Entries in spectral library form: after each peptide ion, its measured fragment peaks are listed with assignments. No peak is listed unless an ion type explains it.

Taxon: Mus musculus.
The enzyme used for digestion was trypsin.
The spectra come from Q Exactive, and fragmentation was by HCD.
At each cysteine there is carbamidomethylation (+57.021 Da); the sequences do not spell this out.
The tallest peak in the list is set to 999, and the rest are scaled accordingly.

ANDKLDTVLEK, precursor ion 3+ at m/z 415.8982
peak(129.103, 999) y1-H2O;
peak(130.087, 406) y1-NH3;
peak(147.113, 741) y1;
peak(169.061, 200) b2-NH3;
peak(258.145, 389) y2-H2O;
peak(276.156, 329) y2;
peak(389.240, 627) y3;
peak(587.822, 226) y10^2+;
peak(589.362, 232) y5;
peak(704.385, 231) y6;
peak(817.470, 245) y7
Estimated confidence: very strong, 99%

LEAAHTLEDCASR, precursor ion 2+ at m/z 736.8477
peak(110.072, 623) imm(H);
peak(175.120, 240) y1;
peak(215.139, 191) a2;
peak(239.115, 180) int(HT);
peak(243.134, 371) b2;
peak(262.151, 185) y2;
peak(314.171, 466) b3;
peak(493.217, 356) y4;
peak(494.271, 223) a5;
peak(522.267, 356) b5;
peak(535.738, 475) y9-H2O^2+;
peak(544.745, 519) y9^2+;
peak(606.772, 209) y11-H2O^2+;
peak(615.780, 290) y11^2+;
peak(616.283, 362) y11^2+ isotope;
peak(623.314, 195) b6;
peak(727.839, 345) precursor-H2O^2+;
peak(728.337, 378) precursor-NH3^2+;
peak(850.365, 458) y7;
peak(951.422, 999) y8;
peak(1088.471, 367) y9
Estimated confidence: very strong, 99%

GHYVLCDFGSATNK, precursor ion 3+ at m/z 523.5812
peak(110.072, 102) imm(H);
peak(120.081, 999) imm(F);
peak(129.103, 191) y1-H2O;
peak(133.043, 160) imm(C(cam));
peak(136.076, 97) imm(Y);
peak(147.113, 181) y1;
peak(195.089, 230) b2;
peak(261.157, 192) y2;
peak(276.066, 95) int(CD);
peak(358.151, 306) b3;
peak(362.205, 143) y3;
peak(411.196, 88) y8-H2O^2+;
peak(433.243, 105) y4;
peak(457.221, 315) b4;
peak(520.275, 144) y5;
peak(570.305, 217) b5;
peak(577.297, 533) y6;
peak(724.366, 121) y7;
peak(821.383, 387) y8-H2O;
peak(845.362, 214) b7
Estimated confidence: very strong, 99%

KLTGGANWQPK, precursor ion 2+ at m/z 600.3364
peak(84.045, 110) imm(Q-NH3);
peak(84.081, 535) imm(K-NH3);
peak(86.097, 303) imm(L/I);
peak(101.071, 85) imm(Q);
peak(101.108, 100) a1;
peak(129.103, 999) y1-H2O;
peak(147.113, 164) y1;
peak(159.092, 62) imm(W);
peak(226.156, 80) y2-H2O;
peak(242.187, 97) b2;
peak(244.166, 467) y2;
peak(591.323, 56) precursor-H2O^2+;
peak(857.432, 92) y8;
peak(956.498, 100) b9;
peak(958.478, 240) y9;
peak(1071.564, 111) y10
Estimated confidence: very strong, 99%

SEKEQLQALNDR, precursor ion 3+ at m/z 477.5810
peak(101.071, 389) imm(Q);
peak(102.055, 165) imm(E);
peak(175.119, 663) y1;
peak(189.088, 301) a2;
peak(217.083, 240) b2;
peak(290.148, 426) y2;
peak(349.684, 111) y6-H2O^2+;
peak(404.189, 385) y3;
peak(517.274, 404) y4;
peak(588.311, 999) y5;
peak(602.280, 324) b5;
peak(699.344, 328) y6-NH3;
peak(716.371, 297) y6
Estimated confidence: very strong, 99%

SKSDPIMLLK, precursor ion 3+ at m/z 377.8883
peak(84.081, 176) imm(K-NH3);
peak(86.097, 999) imm(L/I);
peak(104.053, 145) imm(M);
peak(129.102, 235) y1-H2O;
peak(130.087, 84) y1-NH3;
peak(147.113, 194) y1;
peak(217.137, 139) int(IM-CO);
peak(245.132, 131) int(IM);
peak(260.198, 180) y2;
peak(300.118, 42) int(SDP);
peak(358.215, 33) int(IML);
peak(373.285, 34) y3;
peak(400.184, 46) b4-H2O;
peak(418.195, 166) b4;
peak(504.324, 185) y4;
peak(515.248, 157) b5;
peak(628.336, 36) b6
Estimated confidence: very strong, 99%